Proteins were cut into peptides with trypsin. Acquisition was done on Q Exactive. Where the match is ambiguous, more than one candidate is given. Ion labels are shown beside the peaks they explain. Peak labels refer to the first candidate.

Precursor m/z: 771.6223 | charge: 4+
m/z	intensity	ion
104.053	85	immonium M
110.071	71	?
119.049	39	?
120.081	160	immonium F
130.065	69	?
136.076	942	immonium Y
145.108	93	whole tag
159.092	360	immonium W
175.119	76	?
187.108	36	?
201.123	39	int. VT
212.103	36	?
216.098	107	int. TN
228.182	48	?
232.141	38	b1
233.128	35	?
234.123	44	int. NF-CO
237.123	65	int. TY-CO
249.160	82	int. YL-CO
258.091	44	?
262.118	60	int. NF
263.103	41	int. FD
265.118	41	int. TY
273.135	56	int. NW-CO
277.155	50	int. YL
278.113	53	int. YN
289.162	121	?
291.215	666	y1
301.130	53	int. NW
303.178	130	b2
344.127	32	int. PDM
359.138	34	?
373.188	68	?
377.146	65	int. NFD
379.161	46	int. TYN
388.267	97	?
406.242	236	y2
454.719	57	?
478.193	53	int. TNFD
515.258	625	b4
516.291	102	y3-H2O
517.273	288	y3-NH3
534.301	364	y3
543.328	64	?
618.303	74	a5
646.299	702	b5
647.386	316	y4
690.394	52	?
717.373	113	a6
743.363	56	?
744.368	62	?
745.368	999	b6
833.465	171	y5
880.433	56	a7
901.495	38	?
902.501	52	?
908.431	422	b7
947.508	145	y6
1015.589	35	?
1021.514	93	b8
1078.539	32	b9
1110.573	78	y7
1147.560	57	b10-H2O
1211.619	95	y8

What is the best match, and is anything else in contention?
(+144.10)-SAPDMVYLGSMTNFDVTYNWIQDK(+144.10)
Certainty: almost certain
Runners-up: nothing close

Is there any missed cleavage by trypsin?
No site was missed.

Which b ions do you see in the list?
b1, b2, b4, b5, b6, b7, b8 and b9.

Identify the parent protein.
Endoplasmic reticulum resident protein 44 (Erp44, Q9D1Q6), residues 217 to 240.

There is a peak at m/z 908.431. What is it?
That's b7 at m/z 908.431, in other words the first 7 residues (SAPDMVY), charge 1+.